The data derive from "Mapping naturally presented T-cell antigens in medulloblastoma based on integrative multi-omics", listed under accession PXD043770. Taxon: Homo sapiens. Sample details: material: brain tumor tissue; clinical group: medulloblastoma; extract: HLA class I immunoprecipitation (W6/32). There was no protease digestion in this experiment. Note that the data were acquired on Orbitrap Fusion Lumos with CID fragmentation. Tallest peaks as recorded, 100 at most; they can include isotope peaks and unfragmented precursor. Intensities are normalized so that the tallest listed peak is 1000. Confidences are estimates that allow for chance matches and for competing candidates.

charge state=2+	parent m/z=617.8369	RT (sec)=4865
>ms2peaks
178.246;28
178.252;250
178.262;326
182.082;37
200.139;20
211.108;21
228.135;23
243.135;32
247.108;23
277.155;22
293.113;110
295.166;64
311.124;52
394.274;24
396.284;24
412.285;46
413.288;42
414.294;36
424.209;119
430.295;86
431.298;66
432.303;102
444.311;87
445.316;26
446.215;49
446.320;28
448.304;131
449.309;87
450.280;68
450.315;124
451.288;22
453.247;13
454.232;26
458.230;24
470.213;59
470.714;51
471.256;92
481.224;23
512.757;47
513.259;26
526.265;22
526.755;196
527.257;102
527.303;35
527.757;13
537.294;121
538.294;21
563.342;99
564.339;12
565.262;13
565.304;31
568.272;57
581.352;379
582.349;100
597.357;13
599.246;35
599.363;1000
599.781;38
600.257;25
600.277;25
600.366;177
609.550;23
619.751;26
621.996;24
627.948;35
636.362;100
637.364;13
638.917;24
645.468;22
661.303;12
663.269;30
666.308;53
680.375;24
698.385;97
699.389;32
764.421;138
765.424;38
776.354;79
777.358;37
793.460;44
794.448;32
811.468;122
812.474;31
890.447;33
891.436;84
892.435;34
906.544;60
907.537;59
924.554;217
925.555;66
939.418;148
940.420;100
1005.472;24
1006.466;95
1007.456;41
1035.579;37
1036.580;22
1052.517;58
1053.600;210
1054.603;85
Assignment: SIGNVQVLLEY
Chance of being right: 0.99
Mods: none
From protein: RNA-binding protein FXR1 (FXR1, P51114)
Taxon: Homo sapiens
Stretches of unproven order: S1-V5
Assignments:
924.554: b9
1053.600: b10
764.421: y6
811.468: b8
537.294: y4
424.209: y3
293.113: y2-H2O
636.362: y5
698.385: b7
471.256: b5
1054.603: b10 isotope
925.555: b9 isotope
906.544: b9-H2O
311.124: y2
793.460: b8-H2O
765.424: y6 isotope
182.082: y1
1035.579: b10-H2O
699.389: b7 isotope
794.448: b8-NH3
812.474: b8 isotope
454.232: b5-NH3
680.375: b7-H2O
1036.580: b10-H2O isotope
538.294: y4 isotope
453.247: b5-H2O
637.364: y5 isotope